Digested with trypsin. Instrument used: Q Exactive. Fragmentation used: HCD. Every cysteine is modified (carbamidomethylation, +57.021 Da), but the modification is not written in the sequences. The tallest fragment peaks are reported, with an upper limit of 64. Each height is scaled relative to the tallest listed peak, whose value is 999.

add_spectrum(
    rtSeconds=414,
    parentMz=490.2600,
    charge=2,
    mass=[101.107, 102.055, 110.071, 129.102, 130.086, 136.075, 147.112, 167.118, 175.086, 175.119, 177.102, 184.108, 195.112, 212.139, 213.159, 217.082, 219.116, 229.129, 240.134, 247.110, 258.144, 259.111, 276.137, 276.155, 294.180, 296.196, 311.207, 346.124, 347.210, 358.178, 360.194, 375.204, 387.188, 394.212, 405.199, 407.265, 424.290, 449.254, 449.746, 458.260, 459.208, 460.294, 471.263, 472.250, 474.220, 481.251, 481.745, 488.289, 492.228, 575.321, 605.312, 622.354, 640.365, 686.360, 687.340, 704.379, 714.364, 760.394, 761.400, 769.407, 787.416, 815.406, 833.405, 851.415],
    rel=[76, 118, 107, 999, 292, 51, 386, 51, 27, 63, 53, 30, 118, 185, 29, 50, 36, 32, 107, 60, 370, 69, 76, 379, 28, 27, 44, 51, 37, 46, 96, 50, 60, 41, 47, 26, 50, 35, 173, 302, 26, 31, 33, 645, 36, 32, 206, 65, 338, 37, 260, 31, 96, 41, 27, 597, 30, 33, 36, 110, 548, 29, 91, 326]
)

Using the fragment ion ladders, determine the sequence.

The precursor is at m/z 490.2600, its charge is 2+, and its neutral mass is 978.505 Da.

y series read C-terminus first; origin at water plus a proton (19.018):
y1 147.112: +128.094 = K
y2 276.155: +129.043 = E
y3 405.199: +129.044 = E
y4 492.228: +87.029 = S
y5 605.312: +113.084 = L/I
y7 851.415: +246.103 = maybe M(+15.99) + V; order not shown
Intact peptide (MH+) less the final y ion: 128.10 = K

Here is the b series, read from the N-terminus and starting from a proton (1.007):
b2 276.137: +275.130 = maybe F + Q, or K + M(+15.99); order not shown
b3 375.204: +99.067 = V
b4 488.289: +113.085 = L/I
b5 575.321: +87.032 = S
b7 833.405: +258.084 = perhaps E + E
From the last b ion up to MH+ less water: 128.10 = K

Across the two ladders, b 276.137 to the complement of y 851.415: 147.03 = M(+15.99)

For the matched peptide, KM(ox)VISEEK, the calculated mass is 978.506 Da. The mass differences alone cannot distinguish L from I.

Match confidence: 99%
Peak identities:
101.107	a1
102.055	E immonium
129.102	y1-H2O
130.086	y1-NH3
147.112	y1
212.139	b2-CH4SO
213.159	internal-VI
217.082	internal-SE
219.116	internal-M(ox)V-CO
247.110	internal-M(ox)V
258.144	y2-H2O
259.111	b2-NH3
276.137	b2
276.155	y2
311.207	b3-CH4SO
346.124	internal-SEE
347.210	a3
358.178	b3-NH3
360.194	internal-M(ox)VI
375.204	b3
387.188	y3-H2O
405.199	y3
424.290	b4-CH4SO
458.260	parent-CH4SO^2
459.208	internal-ISEE
460.294	a4
471.263	b4-NH3
474.220	y4-H2O
481.251	parent-H2O^2
481.745	parent-NH3^2
488.289	b4
492.228	y4
575.321	b5
605.312	y5
640.365	b6-CH4SO
687.340	b6-NH3
769.407	b7-CH4SO
787.416	y7-CH4SO
833.405	b7
851.415	y7